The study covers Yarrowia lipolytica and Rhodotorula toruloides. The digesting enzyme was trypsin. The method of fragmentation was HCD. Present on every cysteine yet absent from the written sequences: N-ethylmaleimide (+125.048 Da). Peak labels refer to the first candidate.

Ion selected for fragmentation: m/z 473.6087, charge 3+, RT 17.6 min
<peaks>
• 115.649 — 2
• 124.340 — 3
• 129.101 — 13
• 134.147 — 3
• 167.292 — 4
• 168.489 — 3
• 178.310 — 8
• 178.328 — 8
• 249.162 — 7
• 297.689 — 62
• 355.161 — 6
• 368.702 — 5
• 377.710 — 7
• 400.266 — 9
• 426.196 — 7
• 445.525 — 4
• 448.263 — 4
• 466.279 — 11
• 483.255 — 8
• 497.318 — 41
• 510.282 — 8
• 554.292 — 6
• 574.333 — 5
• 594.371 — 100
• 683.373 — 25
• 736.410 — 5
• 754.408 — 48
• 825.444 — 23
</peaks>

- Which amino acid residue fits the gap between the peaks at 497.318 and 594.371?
  The observed gap, 97.053, agrees with the residue mass of proline (P), 97.053.

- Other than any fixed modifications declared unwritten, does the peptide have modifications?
  No, none.

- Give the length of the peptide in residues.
  14 amino acid residues.

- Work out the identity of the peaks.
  [(129.101, "y1-H2O"), (249.162, "b5++"), (297.689, "y5++"), (355.161, "internal PGEA"), (368.702, "b8-H2O++"), (377.710, "b8++"), (400.266, "y3"), (426.196, "internal PGEAA"), (448.263, "internal PPPR"), (497.318, "y4"), (510.282, "b11++"), (574.333, "y11++"), (594.371, "y5"), (683.373, "b7"), (754.408, "b8"), (825.444, "b9")]

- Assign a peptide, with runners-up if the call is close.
  GTLKPGEAAPPPRK
Probability: 99%
Lower-ranked matches: -

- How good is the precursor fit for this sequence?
  Expected m/z 473.6087; deviation +0.1 ppm.

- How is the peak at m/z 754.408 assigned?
  The ion b8 gives the peak at m/z 754.408; it corresponds to the first 8 residues (GTLKPGEA), charge 1+.

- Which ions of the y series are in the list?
  y3, y4, y5 and y11.

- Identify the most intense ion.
  Assignment for m/z 594.371: y5, i.e. the last 5 residues (PPPRK), charge 1+.